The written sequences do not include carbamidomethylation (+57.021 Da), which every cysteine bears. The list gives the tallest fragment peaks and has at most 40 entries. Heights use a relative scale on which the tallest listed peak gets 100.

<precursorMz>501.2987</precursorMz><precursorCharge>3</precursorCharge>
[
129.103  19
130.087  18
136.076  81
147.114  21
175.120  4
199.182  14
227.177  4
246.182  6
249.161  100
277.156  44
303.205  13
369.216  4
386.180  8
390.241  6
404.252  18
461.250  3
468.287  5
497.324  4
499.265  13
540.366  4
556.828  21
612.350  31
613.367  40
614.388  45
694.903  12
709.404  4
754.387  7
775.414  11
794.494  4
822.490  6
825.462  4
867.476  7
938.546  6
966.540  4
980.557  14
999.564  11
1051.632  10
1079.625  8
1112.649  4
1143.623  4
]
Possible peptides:
* IYILGGRDPITGVK, probability 0.99
Modifications: none
Chemical formula: C69H116N18O19
Share of listed intensity explained: 77%
Order not fixed by the main ion series: G5-D8, P9-I10
Interpreted peaks: 147.11 y1; 246.18 y2; 303.21 y3; 404.25 y4; 614.39 y6; 999.56 y10; 1112.65 y11; 556.83 y11^2+; 613.37 y12^2+; 694.90 y13^2+; 277.16 b2; 390.24 b3; 129.10 y1-H2O; 130.09 y1-NH3; 249.16 a2; 199.18 int(IL-CO); 227.18 int(IL); 369.22 int(PITG); 386.18 int(GGRD); 468.29 int(PITGV); 136.08 immonium Y

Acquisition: The sample was obtained from Homo sapiens. Ions fragmented via HCD.